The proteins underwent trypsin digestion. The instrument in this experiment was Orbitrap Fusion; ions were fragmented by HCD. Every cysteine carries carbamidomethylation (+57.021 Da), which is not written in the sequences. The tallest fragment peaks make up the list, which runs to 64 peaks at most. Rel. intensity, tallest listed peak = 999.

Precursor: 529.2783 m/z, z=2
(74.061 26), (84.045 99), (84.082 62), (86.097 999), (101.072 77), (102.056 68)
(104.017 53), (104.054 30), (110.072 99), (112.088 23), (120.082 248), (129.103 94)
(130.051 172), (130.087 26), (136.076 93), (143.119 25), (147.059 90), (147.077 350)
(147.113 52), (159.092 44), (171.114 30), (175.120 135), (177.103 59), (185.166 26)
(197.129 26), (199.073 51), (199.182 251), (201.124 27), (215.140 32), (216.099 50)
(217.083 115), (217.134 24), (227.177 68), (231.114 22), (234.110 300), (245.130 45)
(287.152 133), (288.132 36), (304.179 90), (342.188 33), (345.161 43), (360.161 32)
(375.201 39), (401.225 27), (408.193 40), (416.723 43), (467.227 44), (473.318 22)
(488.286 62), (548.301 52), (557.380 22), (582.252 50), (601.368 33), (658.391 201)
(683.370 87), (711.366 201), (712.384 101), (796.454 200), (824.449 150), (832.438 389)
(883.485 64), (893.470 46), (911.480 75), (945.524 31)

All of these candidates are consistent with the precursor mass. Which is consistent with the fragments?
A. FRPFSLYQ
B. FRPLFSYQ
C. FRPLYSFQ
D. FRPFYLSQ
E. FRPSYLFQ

The peptide is FRPFYLSQ (D).

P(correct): 99%
Peak labels:
| m/z | ion |
|---|---|
| 147.077 | y1 |
| 234.110 | y2 |
| 304.179 | b2 |
| 548.301 | b4 |
| 711.366 | b5 |
| 824.449 | b6 |
| 911.480 | b7 |
| 130.051 | y1-NH3 |
| 216.099 | y2-H2O |
| 217.083 | y2-NH3 |
| 287.152 | b2-NH3 |
| 893.470 | b7-H2O |
| 683.370 | a5 |
| 796.454 | a6 |
| 883.485 | a7 |
| 201.124 | internal LS |
| 217.134 | internal PF-CO |
| 245.130 | internal PF |
| 408.193 | internal PFY |
| 84.045 | imm Q-NH3 |
| 86.097 | imm L/I |
| 101.072 | imm Q |
| 112.088 | imm R-NH3 |
| 120.082 | imm F |
| 136.076 | imm Y |